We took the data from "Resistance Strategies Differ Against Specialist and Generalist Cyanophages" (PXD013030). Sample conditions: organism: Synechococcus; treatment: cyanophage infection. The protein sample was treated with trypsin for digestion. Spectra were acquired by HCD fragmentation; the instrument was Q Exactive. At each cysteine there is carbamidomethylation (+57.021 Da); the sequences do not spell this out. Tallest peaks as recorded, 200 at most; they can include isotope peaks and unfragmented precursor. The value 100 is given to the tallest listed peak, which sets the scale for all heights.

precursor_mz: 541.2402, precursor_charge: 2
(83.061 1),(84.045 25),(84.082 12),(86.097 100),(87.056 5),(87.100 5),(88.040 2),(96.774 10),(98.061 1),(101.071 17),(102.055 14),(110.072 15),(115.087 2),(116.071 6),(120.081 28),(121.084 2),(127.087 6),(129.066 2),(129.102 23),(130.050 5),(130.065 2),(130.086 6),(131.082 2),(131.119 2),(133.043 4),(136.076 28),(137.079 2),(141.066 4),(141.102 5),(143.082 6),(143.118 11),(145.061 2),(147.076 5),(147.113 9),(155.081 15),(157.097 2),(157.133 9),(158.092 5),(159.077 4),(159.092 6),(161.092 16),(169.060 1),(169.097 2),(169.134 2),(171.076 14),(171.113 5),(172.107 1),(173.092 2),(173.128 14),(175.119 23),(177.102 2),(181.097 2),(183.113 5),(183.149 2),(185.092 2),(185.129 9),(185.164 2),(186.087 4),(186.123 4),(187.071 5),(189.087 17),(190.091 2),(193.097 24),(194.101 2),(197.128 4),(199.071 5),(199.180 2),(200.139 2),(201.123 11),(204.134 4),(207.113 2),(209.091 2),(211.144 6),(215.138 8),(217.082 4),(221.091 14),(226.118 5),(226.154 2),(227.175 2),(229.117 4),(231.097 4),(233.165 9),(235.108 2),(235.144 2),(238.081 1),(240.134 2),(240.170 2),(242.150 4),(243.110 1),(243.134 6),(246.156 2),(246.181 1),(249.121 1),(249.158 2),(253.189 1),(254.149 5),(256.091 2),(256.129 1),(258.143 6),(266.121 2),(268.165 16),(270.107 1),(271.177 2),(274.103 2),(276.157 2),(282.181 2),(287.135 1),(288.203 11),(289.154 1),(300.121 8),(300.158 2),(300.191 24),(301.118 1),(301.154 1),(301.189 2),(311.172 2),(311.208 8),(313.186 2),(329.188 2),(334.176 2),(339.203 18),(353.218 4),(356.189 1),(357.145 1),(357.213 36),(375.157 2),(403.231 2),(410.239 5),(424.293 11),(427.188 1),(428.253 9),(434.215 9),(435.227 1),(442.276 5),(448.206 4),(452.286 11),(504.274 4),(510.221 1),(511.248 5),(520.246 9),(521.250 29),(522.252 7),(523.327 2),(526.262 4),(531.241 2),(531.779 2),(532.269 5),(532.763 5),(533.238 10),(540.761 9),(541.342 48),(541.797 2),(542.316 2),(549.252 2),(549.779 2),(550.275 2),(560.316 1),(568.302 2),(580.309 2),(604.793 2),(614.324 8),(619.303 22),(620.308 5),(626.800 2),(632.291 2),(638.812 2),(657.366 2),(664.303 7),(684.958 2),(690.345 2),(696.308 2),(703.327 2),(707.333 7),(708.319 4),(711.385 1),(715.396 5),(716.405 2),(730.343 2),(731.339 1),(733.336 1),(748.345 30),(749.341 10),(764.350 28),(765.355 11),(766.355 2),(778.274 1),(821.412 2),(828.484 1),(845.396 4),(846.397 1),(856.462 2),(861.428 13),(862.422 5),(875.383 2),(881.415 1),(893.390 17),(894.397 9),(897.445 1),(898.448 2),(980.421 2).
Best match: TSEGWSGMAR 0.99
Modified residues: none
Molecular formula: C44H68N14O16S
Error: +0.0 ppm
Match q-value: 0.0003
Precursor neutral mass: 1080.466 Da
Residues the ladder does not order: G7-M8
Assignments:
- y5, 521.250
- y7, 764.350
- E-H2O immonium, 84.045
- y1, 175.119
- y8, 893.390
- b2, 189.087
- a2, 161.092
- E immonium, 102.055
- b2-H2O, 171.076
- y7 iso1, 765.355
- y4, 434.215
- y8 iso1, 894.397
- b3-H2O, 300.121
- y6, 707.333
- y5 iso1, 522.252
- W immonium, 159.092
- y1-NH3, 158.092
- y9, 980.421
- y2, 246.156
- b2 iso1, 190.091
- y7 iso2, 766.355
- y8-H2O, 875.383